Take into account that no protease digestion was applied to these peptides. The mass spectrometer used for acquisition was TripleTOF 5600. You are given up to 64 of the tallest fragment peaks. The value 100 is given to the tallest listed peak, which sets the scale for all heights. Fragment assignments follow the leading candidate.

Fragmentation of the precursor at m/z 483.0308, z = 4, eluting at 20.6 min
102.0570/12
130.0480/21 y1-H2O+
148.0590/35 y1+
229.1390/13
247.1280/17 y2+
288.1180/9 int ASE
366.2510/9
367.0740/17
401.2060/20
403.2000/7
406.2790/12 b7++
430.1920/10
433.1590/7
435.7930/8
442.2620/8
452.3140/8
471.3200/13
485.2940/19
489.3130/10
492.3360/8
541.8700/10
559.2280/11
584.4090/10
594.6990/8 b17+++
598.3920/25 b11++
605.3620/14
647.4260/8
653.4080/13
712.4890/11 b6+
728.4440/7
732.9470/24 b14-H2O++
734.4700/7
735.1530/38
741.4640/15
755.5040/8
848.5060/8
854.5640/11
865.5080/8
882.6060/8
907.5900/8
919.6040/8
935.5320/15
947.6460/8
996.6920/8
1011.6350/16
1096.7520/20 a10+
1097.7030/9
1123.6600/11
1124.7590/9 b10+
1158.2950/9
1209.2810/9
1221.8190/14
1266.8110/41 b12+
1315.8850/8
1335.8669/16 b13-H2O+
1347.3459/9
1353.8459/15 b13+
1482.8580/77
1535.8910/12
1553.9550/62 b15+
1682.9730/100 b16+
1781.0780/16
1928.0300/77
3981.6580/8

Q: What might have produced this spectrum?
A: KSVRKIVSLLAASEAEVE (99%)

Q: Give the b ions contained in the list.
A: b6, b7, b10, b11, b12, b13, b15, b16 and b17.

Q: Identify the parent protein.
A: Legumain (LGMN, Q99538), residues 347 to 364.

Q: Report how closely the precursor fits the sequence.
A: m/z calculated: 483.0308. Resulting error: -0.1 ppm.